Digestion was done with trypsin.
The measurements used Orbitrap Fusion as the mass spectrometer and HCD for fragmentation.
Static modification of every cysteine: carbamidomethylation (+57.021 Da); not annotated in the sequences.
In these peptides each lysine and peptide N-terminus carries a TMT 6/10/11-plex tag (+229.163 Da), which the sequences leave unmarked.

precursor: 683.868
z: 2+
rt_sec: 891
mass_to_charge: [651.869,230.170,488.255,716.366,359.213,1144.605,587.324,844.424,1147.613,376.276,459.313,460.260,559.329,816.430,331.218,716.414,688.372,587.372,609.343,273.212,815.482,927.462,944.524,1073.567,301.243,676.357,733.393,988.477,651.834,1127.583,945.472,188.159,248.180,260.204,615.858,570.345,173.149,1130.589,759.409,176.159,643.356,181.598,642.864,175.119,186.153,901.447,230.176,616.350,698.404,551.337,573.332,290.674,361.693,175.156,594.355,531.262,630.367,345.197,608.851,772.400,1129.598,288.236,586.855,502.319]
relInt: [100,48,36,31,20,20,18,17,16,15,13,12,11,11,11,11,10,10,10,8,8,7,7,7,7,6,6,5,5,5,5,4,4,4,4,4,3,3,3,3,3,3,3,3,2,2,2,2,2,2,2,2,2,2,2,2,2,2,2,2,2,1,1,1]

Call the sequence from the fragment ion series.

Neutral mass 1365.721 Da (precursor m/z 683.868, 2+).

b series (read from the N-terminus; start 1.007, a proton):
b1 359.213: +358.206 = E with the terminal +229.16
b2 488.255: +129.042 = E
b3 587.324: +99.069 = V
b4 716.366: +129.042 = E
b5 844.424: +128.058 = Q
How far from the last b ion to MH+ minus water? 504.29 = a gap that fits K(+229.16) + M(+15.99) (order open)

Sequence with mass gaps: EEVEQ{504.29}.

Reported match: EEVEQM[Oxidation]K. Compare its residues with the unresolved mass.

504.29: M[Oxidation]K[TMT6plex], 504.293 by calculation
Calculated mass 1365.722 Da; observed 1365.721 Da.

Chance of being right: 99%
Explained peaks:
mz,ion
651.87,prec-CH4SO²⁺
230.17,cleaved tag
488.26,b2
716.37,b4
359.21,b1
587.32,b3
844.42,b5
376.28,y1
459.31,y2-CH4SO
460.26,a2
559.33,a3
816.43,a5
331.22,a1
716.41,y4-CH4SO
688.37,a4
587.37,y3-CH4SO
815.48,y5-CH4SO
927.46,b6-CH4SO
944.52,y6-CH4SO